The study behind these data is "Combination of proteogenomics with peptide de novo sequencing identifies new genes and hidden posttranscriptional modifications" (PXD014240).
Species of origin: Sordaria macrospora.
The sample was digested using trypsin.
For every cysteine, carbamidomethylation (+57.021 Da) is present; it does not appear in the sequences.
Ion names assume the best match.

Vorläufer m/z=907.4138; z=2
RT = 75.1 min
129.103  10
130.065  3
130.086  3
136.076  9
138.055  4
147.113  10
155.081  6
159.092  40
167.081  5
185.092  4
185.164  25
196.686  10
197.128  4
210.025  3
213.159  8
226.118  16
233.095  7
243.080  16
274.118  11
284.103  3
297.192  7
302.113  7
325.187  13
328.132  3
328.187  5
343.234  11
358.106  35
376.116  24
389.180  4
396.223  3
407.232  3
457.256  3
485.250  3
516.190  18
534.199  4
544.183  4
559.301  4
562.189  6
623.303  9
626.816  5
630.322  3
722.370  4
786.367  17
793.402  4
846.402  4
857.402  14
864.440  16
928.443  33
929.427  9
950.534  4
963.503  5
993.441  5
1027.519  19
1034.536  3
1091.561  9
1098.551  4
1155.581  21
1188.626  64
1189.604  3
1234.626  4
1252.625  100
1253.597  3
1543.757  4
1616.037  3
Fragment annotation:
| m/z | ion |
|---|---|
| 129.103 | y1-H2O |
| 130.086 | y1-NH3 |
| 136.076 | imm Y |
| 147.113 | y1 |
| 155.081 | int PG |
| 159.092 | imm W |
| 226.118 | int PGA |
| 233.095 | a2 |
| 243.080 | b2-H2O |
| 274.118 | int DW-CO |
| 302.113 | int DW |
| 325.187 | int PGAV |
| 343.234 | y3-CH4SO |
| 358.106 | b3-H2O |
| 376.116 | b3 |
| 396.223 | int PGAVA |
| 407.232 | y3 |
| 534.199 | a4 |
| 544.183 | b4-H2O |
| 562.189 | b4 |
| 623.303 | y5 |
| 626.816 | y12(2+) |
| 722.370 | y6-CH4SO |
| 786.367 | y6 |
| 857.402 | y7 |
| 864.440 | y8-CH4SO |
| 928.443 | y8 |
| 1027.519 | y9 |
| 1098.551 | y10 |
| 1155.581 | y11 |
| 1188.626 | y12-CH4SO |
| 1234.626 | y12-H2O |
| 1252.625 | y12 |
Peptide: EMDWPGAVAAYSEM(+15.99)IK 0.99
Calculated mass: 1812.8063 Da | Bonds covered: 11 of 15 | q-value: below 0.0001 | From protein: STI1 domain-containing protein (SMACR_01394, A0A8S8ZUE7) | Residues: 397-412 | Organism: Sordaria macrospora | Order taken from the database: E1-D3, S12-E13, M14-I15